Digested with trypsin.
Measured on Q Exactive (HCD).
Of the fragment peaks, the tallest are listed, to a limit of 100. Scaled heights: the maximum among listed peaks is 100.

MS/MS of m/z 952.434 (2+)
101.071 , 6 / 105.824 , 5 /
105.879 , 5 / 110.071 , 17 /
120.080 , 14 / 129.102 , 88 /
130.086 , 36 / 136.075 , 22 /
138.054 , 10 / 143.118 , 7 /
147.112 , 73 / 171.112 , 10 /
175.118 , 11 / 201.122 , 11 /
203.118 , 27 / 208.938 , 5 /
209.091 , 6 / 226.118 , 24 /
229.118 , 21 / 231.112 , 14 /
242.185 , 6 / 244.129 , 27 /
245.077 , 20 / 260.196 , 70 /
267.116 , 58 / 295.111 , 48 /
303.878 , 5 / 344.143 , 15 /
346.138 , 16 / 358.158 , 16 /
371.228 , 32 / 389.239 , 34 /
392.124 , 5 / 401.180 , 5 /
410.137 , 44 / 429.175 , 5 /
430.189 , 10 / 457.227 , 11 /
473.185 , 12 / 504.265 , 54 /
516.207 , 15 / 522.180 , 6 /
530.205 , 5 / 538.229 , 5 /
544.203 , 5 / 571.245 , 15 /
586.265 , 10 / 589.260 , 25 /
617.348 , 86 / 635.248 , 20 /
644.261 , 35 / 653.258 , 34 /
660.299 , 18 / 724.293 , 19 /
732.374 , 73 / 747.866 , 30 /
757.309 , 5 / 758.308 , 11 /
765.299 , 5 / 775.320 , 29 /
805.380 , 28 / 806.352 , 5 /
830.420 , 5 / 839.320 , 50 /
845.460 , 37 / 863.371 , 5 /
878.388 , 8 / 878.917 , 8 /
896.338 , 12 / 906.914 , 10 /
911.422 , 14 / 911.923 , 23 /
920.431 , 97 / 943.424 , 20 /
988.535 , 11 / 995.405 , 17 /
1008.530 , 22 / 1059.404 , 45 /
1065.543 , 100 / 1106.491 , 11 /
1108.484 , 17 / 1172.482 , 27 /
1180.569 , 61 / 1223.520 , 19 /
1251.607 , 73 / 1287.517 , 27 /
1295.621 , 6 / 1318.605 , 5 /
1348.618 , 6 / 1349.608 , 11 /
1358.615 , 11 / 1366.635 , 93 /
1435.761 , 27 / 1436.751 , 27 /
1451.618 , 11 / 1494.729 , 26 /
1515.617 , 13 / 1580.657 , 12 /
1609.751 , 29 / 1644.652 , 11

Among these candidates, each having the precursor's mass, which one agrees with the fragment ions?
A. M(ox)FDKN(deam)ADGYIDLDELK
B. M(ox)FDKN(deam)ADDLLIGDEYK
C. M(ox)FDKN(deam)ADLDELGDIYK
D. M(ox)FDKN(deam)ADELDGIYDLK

A, which is M(ox)FDKN(deam)ADGYIDLDELK.

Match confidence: 99%
Matched peaks: 120.080 (immonium F), 129.102 (y_1-H2O), 130.086 (y_1-NH3), 136.075 (immonium Y), 147.112 (y_1), 201.122 (int(ID-CO)), 229.118 (int(ID)), 231.112 (b_2-CH4SO), 242.185 (y_2-H2O), 244.129 (int(DK)), 245.077 (int(DE)), 260.196 (y_2), 267.116 (a_2), 295.111 (b_2), 344.143 (int(DLD)), 346.138 (b_3-CH4SO), 358.158 (int(LDE)), 371.228 (y_3-H2O), 389.239 (y_3), 392.124 (b_3-H2O), 410.137 (b_3), 430.189 (int(DKN(deam)A)), 457.227 (int(IDLD)), 473.185 (int(DLDE)), 504.265 (y_4), 530.205 (b_9++), 538.229 (b_4), 589.260 (b_5-CH4SO), 617.348 (y_5), 635.248 (b_5-H2O), 644.261 (b_11++), 653.258 (b_5), 660.299 (b_6-CH4SO), 724.293 (b_6), 732.374 (y_6), 747.866 (y_13++), 775.320 (b_7-CH4SO), 805.380 (y_14++), 839.320 (b_7), 845.460 (y_7), 878.917 (y_15++), 896.338 (b_8), 920.431 (precursor-CH4SO++), 943.424 (precursor-H2O++), 995.405 (b_9-CH4SO), 1008.530 (y_8), 1059.404 (b_9), 1065.543 (y_9), 1108.484 (b_10-CH4SO), 1172.482 (b_10), 1180.569 (y_10), 1223.520 (b_11-CH4SO), 1251.607 (y_11), 1287.517 (b_11), 1348.618 (y_12-H2O), 1349.608 (y_12-NH3), 1366.635 (y_12), 1451.618 (b_13-CH4SO), 1494.729 (y_13), 1515.617 (b_13), 1609.751 (y_14)